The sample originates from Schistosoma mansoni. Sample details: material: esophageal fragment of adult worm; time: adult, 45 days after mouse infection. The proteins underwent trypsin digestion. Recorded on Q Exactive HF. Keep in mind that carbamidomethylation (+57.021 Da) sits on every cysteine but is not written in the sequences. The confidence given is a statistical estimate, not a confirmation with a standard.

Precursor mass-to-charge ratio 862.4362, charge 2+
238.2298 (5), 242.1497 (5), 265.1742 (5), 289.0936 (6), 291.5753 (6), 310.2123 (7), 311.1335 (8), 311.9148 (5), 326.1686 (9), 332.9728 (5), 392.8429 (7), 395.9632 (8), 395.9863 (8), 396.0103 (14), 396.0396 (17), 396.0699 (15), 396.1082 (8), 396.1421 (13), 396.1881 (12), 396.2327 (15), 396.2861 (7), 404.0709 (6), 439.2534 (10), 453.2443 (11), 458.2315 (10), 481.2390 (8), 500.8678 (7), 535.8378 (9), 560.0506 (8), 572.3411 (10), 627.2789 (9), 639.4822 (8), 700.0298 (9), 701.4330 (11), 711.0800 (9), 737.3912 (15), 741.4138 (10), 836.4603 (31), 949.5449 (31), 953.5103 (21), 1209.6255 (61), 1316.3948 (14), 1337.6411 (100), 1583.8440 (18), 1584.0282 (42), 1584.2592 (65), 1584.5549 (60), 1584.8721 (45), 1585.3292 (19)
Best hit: ETGQVEMLVSYVVNR
Reliability: 0.90
Modified residues: none
Formula: C74H122N20O25S
Calculated monoisotopic mass: 1722.8611 Da
Mass error: -1.9 ppm
Order taken from the database: E1-V5, E6-M7, S10-R15
What each peak is: 1209.6255 is y10+; 949.5449 is y8+; 836.4603 is y7+; 737.3912 is y6+